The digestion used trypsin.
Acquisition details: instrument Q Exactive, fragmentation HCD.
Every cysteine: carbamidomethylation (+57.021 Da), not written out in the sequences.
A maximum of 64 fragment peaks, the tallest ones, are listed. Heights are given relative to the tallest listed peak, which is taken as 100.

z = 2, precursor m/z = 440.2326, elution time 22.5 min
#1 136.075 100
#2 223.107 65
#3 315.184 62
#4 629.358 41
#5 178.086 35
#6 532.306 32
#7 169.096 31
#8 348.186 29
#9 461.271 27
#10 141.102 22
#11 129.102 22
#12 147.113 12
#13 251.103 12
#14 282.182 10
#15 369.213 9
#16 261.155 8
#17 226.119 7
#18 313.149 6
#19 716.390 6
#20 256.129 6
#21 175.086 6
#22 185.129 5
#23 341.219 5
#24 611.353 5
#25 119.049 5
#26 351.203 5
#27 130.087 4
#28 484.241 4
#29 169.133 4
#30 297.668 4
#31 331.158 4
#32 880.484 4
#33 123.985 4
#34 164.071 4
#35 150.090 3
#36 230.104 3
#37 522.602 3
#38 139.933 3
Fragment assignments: y1 +K = 147.113, y2 +N = 261.155, y3 +S = 348.186, y4 +L = 461.271, y5 +A = 532.306, y6 +P = 629.358, y6 2+ = 315.184, y7 +S = 716.390, b2 +YS = 251.103, y1-H2O = 129.102, y1-NH3 = 130.087, y3-NH3 = 331.158, y6-H2O = 611.353, a2 = 223.107, int(PA-CO) = 141.102, int(PA) = 169.096, int(AL) = 185.129, int(SPA) = 256.129, int(PAL) = 282.182, int(SPAL) = 369.213, imm(Y) = 136.075
Interpretation: YSPALSNK
Posterior probability: 0.99
Chemical formula: C39H62N10O13
Mass error: +1.0 ppm
Explained intensity: 83%
Order taken from the database: none